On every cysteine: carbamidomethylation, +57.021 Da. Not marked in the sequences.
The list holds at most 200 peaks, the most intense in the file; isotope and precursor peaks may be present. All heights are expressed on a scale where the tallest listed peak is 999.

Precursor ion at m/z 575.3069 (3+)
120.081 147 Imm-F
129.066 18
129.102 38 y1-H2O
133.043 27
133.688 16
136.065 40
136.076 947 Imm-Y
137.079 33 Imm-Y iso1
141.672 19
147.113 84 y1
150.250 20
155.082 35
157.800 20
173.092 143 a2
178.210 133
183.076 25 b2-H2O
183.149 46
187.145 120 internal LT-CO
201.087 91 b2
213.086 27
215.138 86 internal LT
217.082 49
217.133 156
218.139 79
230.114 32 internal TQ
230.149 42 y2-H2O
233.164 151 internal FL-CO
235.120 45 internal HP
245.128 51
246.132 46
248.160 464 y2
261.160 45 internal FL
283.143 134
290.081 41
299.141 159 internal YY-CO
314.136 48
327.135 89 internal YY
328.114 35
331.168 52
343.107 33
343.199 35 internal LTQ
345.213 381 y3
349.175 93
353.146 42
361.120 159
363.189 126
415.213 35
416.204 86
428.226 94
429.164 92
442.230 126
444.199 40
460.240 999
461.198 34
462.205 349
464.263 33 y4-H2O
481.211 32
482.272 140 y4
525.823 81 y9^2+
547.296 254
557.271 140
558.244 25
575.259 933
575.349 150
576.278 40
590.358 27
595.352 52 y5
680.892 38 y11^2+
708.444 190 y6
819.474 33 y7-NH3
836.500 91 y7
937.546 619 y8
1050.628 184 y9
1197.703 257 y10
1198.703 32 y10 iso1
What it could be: {"EAYYFLTQLLHPTK": "99%"}
Modifications: none
Share of listed intensity explained: 50%
From protein: UDP-glucose:glycoprotein glucosyltransferase (LOC113492729, A0A7E5VCZ8)
Species: Trichoplusia ni
Order not shown by the fragments: E1-A2

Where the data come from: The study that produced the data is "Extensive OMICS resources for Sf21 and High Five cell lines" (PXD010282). Species in the dataset: Spodoptera frugiperda and Trichoplusia ni. Sample conditions: strain: High Five; material: cells; extract: tryptic peptides, high pH reversed-phase prefractionated; method: MaxQuant Andromeda peak list, HCD FTMS. Protein digestion was performed with trypsin. Fragment m/z values are singly charged equivalents where a charge could be assigned, and as recorded otherwise.